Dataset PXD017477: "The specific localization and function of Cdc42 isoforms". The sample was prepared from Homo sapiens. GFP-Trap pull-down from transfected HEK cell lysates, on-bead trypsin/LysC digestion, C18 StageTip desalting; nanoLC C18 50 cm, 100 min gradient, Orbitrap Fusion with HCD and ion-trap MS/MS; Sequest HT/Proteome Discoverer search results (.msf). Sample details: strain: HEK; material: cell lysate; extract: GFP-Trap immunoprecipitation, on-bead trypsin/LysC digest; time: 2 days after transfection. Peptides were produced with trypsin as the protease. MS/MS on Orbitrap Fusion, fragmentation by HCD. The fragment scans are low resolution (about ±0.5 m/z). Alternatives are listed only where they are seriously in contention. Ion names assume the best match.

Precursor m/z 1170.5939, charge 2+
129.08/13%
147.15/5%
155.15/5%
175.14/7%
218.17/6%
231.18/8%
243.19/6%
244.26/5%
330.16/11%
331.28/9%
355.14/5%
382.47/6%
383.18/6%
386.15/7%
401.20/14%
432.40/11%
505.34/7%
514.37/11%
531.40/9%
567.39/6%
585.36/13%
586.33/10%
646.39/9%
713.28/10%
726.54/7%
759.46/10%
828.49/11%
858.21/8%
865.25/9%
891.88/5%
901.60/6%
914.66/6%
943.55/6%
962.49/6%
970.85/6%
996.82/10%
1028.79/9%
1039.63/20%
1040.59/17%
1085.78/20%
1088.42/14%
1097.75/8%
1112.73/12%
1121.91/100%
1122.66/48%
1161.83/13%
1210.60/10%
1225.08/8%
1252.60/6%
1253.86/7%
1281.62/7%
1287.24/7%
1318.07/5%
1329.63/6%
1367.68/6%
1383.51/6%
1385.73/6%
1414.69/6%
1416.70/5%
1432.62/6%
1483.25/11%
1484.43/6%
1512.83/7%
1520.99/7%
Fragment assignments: 1121.91 (precursor-H3PO4++) | 1085.78 (y10) | 1088.42 (b10) | 401.20 (b4) | 1161.83 (precursor-H2O++) | 129.08 (y1-H2O) | 585.36 (b6) | 330.16 (b3) | 828.49 (b8) | 514.37 (b5 or y5-NH3) | 432.40 (y4) | 713.28 (b7) | 759.46 (y7) | 646.39 (y6) | 531.40 (y5) | 865.25 (y16-H3PO4++) | 331.28 (y3) | 1097.75 (b20++) | 231.18 (b2) | 1512.83 (y13) | 567.39 (b6-H2O) | 383.18 (b4-H2O) | 1252.60 (y11) | 1414.69 (y13-H3PO4) | 218.17 (y2) | 147.15 (y1)
Sequence: TEVALAKDMES(+79.97)PTKLDVTLAK (95%)
PTMs: phosphorylation on S11; Precursor mass error: +1.6 ppm; Matched intensity: 52%; Backbone bonds with an ion: 15 of 20; Source protein: Microtubule-associated protein 4 (MAP4, P27816); Species: Homo sapiens; Observed mass: 2339.173 Da